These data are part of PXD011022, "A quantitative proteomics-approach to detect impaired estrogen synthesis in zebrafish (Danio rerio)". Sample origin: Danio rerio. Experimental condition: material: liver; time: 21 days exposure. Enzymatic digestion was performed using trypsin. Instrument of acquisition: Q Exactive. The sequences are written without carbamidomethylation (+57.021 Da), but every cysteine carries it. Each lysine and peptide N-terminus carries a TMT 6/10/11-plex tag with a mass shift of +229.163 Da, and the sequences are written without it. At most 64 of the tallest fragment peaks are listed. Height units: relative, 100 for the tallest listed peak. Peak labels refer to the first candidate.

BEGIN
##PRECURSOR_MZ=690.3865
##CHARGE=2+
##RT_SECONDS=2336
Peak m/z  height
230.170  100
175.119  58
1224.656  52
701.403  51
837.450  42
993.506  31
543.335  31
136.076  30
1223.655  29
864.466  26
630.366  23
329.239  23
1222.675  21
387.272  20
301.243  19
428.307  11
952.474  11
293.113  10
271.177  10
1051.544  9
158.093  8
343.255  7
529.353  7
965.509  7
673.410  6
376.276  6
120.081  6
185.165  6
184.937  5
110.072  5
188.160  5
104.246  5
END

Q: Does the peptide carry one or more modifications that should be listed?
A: No reportable modification.

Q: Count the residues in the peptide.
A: Residues: 10.

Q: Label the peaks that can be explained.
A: immonium Y = 136.08, y1-NH3 = 158.09, y1 = 175.12, tag ion = 230.17, y2-NH3 = 271.18, internal YE = 293.11, a1 = 301.24, b1 = 329.24, y3 = 387.27, b2 = 428.31, b3 = 543.34, b4 = 630.37, a5 = 673.41, b5 = 701.40, y7 = 837.45, b6 = 864.47, y8 = 952.47, a7 = 965.51, b7 = 993.51, y9 = 1051.54

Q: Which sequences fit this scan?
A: {"VVDSAYEVIR": 0.99}

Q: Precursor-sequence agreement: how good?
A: The mass error is -5.4 ppm, as the calculated m/z is 690.3902.